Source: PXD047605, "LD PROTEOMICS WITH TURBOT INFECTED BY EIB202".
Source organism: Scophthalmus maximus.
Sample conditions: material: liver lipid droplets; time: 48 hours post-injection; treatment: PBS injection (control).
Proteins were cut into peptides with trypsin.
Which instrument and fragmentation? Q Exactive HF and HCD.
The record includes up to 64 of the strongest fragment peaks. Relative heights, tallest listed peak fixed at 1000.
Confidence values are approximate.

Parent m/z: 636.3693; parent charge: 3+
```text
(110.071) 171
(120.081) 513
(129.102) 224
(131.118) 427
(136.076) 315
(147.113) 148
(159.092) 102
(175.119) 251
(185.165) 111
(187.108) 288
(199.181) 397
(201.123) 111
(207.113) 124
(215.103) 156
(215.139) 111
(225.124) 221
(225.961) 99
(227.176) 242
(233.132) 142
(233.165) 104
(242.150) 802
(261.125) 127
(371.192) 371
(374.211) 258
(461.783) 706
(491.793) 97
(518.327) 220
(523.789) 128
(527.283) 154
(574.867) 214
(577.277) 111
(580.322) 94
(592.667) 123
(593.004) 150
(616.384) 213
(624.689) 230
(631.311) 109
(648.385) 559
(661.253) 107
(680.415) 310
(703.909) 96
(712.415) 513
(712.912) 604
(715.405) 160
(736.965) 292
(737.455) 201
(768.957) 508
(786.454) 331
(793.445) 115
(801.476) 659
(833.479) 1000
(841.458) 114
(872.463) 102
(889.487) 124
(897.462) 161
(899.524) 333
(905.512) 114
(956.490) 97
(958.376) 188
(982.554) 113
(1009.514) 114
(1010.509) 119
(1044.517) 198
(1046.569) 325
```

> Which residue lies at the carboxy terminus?
R, that is, arginine.

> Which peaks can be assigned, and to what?
175.119 y1, 461.783 y9++, 518.327 y10++, 574.867 y11++, 648.385 y12++, 712.415 y13++, 768.957 y14++, 833.479 y15++, 242.150 b2, 371.192 b3, 872.463 b7, 616.384 y12-CH4SO++, 680.415 y13-CH4SO++, 801.476 y15-CH4SO++, 225.124 b2-NH3, 374.211 internal M[Oxidation]LI, 712.912 y13++ isotope

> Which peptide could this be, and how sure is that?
{"LQELQM[Oxidation]LIPGLRPGLGR": "very high"}

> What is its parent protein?
Solute carrier family 12 member 5-like (F2P81_011456, A0A6A4SYL0), residues 1443 to 1459 (other genes whose proteins hold it: 1).

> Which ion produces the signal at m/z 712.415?
You are looking at y13++ at m/z 712.415, which corresponds to the last 13 residues (QMLIPGLRPGLGR), charge 2+.

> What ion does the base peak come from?
The peak at m/z 833.479 is the ion y15++, which here means the last 15 residues (ELQMLIPGLRPGLGR), charge 2+.